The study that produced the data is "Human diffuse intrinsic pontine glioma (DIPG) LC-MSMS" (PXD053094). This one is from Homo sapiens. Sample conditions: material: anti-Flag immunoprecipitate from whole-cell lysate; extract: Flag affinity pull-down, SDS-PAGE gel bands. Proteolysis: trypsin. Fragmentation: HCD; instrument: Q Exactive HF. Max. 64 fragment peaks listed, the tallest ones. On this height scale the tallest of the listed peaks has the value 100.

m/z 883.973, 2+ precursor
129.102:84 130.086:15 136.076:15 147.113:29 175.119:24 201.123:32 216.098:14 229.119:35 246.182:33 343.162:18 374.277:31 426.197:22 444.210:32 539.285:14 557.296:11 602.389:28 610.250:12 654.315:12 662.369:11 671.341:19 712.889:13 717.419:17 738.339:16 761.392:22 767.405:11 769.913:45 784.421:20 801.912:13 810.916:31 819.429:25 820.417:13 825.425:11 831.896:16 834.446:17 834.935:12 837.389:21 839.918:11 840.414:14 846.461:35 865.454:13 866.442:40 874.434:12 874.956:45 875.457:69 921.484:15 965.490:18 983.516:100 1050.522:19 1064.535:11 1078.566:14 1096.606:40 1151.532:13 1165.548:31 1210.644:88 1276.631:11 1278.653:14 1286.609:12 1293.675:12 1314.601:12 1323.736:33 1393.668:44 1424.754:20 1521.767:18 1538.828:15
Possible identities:
- VENTLNIHEDLDKVK	confident, 99%
Modified residues: none
Molecular formula: C76H127N21O27
Intensity explained: 77%
Bond coverage: 14 of 14
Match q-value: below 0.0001
Protein match: Nuclear receptor coactivator 7 (NCOA7, Q8NI08)
Protein positions: 507-521
Taxon: Homo sapiens
Labelled peaks: [(129.102, "y1-H2O+"), (130.086, "y1-NH3+"), (147.113, "y1+"), (201.123, "a2+"), (216.098, "int NT"), (229.119, "b2+"), (246.182, "y2+"), (343.162, "b3+"), (374.277, "y3+"), (426.197, "b4-H2O+"), (444.210, "b4+"), (539.285, "b5-H2O+"), (557.296, "b5+"), (602.389, "y5+"), (654.315, "b6-NH3+"), (662.369, "y11++"), (671.341, "b6+"), (712.889, "y12++"), (717.419, "y6+"), (761.392, "b13++"), (767.405, "b7-NH3+"), (769.913, "y13++"), (784.421, "b7+"), (801.912, "b14-H2O++"), (810.916, "b14++"), (825.425, "y14-H2O++"), (834.446, "y14++"), (846.461, "y7+"), (874.956, "p-H2O++"), (875.457, "p-NH3++"), (921.484, "b8+"), (983.516, "y8+"), (1050.522, "b9+"), (1096.606, "y9+"), (1165.548, "b10+"), (1210.644, "y10+"), (1278.653, "b11+"), (1323.736, "y11+"), (1393.668, "b12+"), (1521.767, "b13+"), (1538.828, "y13+")]